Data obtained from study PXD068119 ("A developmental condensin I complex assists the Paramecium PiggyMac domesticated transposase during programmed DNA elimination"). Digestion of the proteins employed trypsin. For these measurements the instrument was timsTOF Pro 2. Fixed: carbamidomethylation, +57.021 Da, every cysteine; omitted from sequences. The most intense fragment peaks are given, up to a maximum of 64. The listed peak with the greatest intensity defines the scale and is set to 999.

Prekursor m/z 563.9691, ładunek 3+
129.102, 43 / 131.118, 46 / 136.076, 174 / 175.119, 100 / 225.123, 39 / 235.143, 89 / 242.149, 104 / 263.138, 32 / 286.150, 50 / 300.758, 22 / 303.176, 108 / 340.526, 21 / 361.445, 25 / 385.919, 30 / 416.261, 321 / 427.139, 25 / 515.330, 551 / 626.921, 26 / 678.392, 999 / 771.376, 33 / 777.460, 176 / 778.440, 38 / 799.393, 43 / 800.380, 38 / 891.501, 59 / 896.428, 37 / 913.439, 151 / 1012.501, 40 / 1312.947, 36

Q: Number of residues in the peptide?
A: 14 amino acid residues.

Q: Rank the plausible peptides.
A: LQEKDNANVYVIQR (99%)

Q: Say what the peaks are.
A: 678.392 [y5], 515.330 [y4], 416.261 [y3], 777.460 [y6], 136.076 [Imm-Y], 913.439 [b8], 303.176 [y2], 242.149 [b2], 175.119 [y1], 235.143 [int VY-CO], 891.501 [y7], 286.150 [y2-NH3], 799.393 [b7], 1012.501 [b9], 225.123 [b2-NH3], 263.138 [int VY]

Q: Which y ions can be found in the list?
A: y1, y2, y3, y4, y5, y6 and y7.

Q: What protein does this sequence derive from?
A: Uncharacterized protein (GSPATT00027785001, A0BDY7), residues 518 to 531 (not unique: other genes encoding it, 1).

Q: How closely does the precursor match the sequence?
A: Referenced to the computed m/z of 563.9688, the error is +0.5 ppm.